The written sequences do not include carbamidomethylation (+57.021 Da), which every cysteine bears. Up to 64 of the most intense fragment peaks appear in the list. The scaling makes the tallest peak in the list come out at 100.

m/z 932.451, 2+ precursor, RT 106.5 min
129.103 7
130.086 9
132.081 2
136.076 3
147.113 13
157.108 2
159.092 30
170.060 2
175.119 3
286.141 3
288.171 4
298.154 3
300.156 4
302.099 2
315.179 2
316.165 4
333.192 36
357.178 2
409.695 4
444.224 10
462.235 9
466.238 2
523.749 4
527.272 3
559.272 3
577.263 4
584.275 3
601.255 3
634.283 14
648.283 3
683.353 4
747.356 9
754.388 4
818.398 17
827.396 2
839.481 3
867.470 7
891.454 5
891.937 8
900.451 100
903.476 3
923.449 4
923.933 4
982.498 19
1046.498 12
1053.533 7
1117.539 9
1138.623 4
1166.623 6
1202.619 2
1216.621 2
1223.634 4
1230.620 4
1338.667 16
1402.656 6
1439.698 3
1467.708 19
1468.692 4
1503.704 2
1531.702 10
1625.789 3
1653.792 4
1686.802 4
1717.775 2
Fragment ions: y1 +K (147.113), y2 +W (333.192), y3 +E (462.235), y4 +D (577.263), y5 +G (634.283), y11 (1216.621), b5 (648.283), b6 +V (747.356), b7 +A (818.398), b8 2+ +I (466.238), b9 +D (1046.498), b9 2+ (523.749), b10 +A (1117.539), b10 2+ (559.272), b11 +L (1230.620), b13 +GD (1402.656), b14 +E (1531.702), b15 +W (1717.775), y1-H2O (129.103), y1-NH3 (130.086), y2-H2O (315.179), y2-NH3 (316.165), y3-H2O (444.224), b6-CH4SO (683.353), b7-CH4SO (754.388), b8-CH4SO (867.470), b9-CH4SO (982.498), b10-CH4SO (1053.533), b11-CH4SO (1166.623), b12-CH4SO (1223.634), b13-CH4SO (1338.667), b14-CH4SO (1467.708), b15-CH4SO (1653.792), a11 (1202.619), a14 (1503.704), precursor-CH4SO 2+ (900.451), precursor-H2O 2+ (923.449), precursor-NH3 2+ (923.933), internal-LGD (286.141), internal-EVA (300.156), internal-GDE (302.099), internal-QEV (357.178), immonium W (159.092)
Candidate peptides:
1. RM[Oxidation]SQEVAIDALGDEWK (confident)
Elemental formula: C79H126N22O28S
Calculated mass: 1862.8833 Da
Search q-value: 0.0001
From protein: Small ribosomal subunit protein eS6 (rps-6, Q9NEN6)
Residues: 31-46
Protein's organism: Caenorhabditis elegans
Measured neutral mass: 1862.887 Da
Residues whose order the peaks leave open: R1-E5

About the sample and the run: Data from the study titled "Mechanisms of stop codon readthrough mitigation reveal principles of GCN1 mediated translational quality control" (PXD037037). Organisms in this study: Caenorhabditis elegans and Homo sapiens. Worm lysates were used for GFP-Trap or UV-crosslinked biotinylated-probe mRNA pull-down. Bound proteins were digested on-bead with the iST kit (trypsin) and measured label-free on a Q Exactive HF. The proteins underwent trypsin digestion. The mass spectrometer used was Q Exactive HF, with HCD as the fragmentation method.